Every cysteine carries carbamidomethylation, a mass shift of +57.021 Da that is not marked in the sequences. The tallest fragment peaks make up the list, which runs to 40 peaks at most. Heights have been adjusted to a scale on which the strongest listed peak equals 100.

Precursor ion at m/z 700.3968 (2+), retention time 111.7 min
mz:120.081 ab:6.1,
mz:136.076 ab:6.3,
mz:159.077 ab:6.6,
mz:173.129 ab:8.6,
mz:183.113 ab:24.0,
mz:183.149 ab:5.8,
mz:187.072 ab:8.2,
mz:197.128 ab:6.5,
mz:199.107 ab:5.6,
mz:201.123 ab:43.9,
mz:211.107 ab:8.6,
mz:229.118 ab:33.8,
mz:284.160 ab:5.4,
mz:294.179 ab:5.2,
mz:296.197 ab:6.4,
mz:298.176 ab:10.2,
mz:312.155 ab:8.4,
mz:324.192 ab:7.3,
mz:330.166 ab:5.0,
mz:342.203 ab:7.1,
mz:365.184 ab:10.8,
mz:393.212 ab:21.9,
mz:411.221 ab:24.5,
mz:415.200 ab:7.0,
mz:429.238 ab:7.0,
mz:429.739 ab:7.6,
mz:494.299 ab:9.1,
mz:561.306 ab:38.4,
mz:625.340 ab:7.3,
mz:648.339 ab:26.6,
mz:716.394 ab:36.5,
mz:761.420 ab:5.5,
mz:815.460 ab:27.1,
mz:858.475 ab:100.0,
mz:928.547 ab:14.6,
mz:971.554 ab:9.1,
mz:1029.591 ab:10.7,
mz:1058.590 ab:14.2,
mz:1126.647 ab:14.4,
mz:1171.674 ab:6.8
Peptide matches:
* EVLSLPISPVMSK (prob. 99%)
PTMs: none
Elemental formula: C63H110N14O19S
Monoisotopic mass: 1398.7792 Da
Explained intensity: 64%
Bond coverage: 8 of 12
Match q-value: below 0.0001
Neutral mass: 1398.779 Da
Residues the ladder does not order: E1-V2, P9-V10, M11-K13
Assigned peaks: 197.128 int(PV), 201.123 a2, 211.107 b2-H2O, 229.118 b2, 284.160 int(SPV), 298.176 int(SLP), 324.192 b3-H2O, 342.203 b3, 365.184 y3, 411.221 b4-H2O, 415.200 int(SPVM), 429.238 b4, 429.739 y8++, 494.299 int(PISPV), 561.306 y5, 625.340 int(PISPVM), 648.339 y6, 761.420 y7, 858.475 y8, 971.554 y9, 1058.590 y10, 1171.674 y11

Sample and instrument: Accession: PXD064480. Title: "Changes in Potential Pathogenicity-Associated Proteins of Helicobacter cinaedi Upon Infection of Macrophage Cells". The analysed material came from Helicobacter cinaedi CCUG 18818 = ATCC BAA-847. The digest was prepared with trypsin. Instrument for these spectra: Q Exactive HF.